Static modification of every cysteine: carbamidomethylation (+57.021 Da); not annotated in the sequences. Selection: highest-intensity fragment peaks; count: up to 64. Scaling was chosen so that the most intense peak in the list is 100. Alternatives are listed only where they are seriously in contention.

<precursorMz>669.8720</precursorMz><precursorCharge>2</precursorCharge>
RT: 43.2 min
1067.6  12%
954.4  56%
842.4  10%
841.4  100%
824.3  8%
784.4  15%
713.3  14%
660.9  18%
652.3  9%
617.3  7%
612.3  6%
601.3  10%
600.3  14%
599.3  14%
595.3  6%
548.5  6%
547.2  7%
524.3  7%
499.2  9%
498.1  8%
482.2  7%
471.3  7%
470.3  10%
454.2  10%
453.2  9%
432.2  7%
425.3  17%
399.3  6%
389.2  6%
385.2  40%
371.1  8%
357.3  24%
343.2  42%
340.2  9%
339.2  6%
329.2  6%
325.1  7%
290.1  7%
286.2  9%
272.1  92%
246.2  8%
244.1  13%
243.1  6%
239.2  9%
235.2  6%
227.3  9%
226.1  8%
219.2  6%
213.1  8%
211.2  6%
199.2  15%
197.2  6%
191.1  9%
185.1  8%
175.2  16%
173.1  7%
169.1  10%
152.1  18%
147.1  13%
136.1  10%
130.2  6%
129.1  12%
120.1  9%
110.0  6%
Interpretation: GDVIIGANQQPVK (99%)
Mods: none; Calculated mass: 1337.7303 Da; Precursor mass error: -0.6 ppm; Intensity explained: 61%; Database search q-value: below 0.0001; Precursor neutral mass: 1337.729 Da; Order taken from the database: G1-D2
Ion assignments:
- 147.1: y1
- 246.2: y2
- 343.2: y3
- 471.3: y4
- 599.3: y5
- 713.3: y6
- 784.4: y7
- 841.4: y8
- 954.4: y9
- 1067.6: y10
- 173.1: b2
- 272.1: b3
- 385.2: b4
- 498.1: b5
- 129.1: y1-H2O
- 325.1: y3-H2O
- 453.2: y4-H2O
- 454.2: y4-NH3
- 244.1: a3
- 470.3: a5
- 357.3: y6++ or a4
- 660.9: parent-H2O++
- 842.4: y8 M+1

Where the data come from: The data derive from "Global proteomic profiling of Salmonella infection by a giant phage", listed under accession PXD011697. Organism of origin: Salmonella phage SPN3US. Experimental condition: material: cells; medium: M9CA medium with glucose. Enzyme: trypsin. Spectra from Orbitrap Fusion Lumos. Fragment tolerance: 0.5 m/z.